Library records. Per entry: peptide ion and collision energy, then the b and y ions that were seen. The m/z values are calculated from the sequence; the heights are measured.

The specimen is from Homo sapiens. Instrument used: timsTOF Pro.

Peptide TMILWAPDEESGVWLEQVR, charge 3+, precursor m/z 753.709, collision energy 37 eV
<233.10, 100> <b(2)>
<346.18, 92> <b(3)>
<402.25, 47> <y(3)>
<415.73, 19> <y(6)++>
<459.26, 56> <b(4)>
<531.29, 69> <y(4)>
<644.37, 65> <y(5)>
<645.34, 69> <b(5)>
<716.38, 70> <b(6)>
<807.89, 41> <y(14)++>
<813.43, 36> <b(7)>
<830.45, 82> <y(6)>
<900.93, 92> <y(15)++>
<929.52, 79> <y(7)>
<986.54, 76> <y(8)>
<1202.62, 82> <y(10)>

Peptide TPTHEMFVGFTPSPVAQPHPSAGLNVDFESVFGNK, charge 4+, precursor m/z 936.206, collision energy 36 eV
<500.73, 100> <b(9)++>
<566.26, 29> <b(5)>
<574.27, 81> <b(10)++>
<624.79, 84> <b(11)++>
<780.39, 42> <y(7)>
<814.89, 78> <b(15)++>
<840.92, 65> <y(16)++>
<844.37, 22> <b(7)>
<943.43, 41> <b(8)>
<1000.46, 64> <b(9)>
<1042.48, 62> <y(9)>
<1155.58, 72> <y(22)++>
<1199.10, 53> <y(23)++>
<1247.62, 22> <y(24)++>
<1248.57, 33> <b(11)>

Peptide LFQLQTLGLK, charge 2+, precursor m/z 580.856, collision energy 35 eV
<260.20, 90> <y(2)>
<261.16, 77> <b(2)>
<317.22, 55> <y(3)>
<389.22, 100> <b(3)>
<430.30, 82> <y(4)>
<531.35, 38> <y(5)>
<659.41, 82> <y(6)>
<731.41, 39> <b(6)>
<772.49, 86> <y(7)>
<900.55, 82> <y(8)>
<1047.62, 43> <y(9)>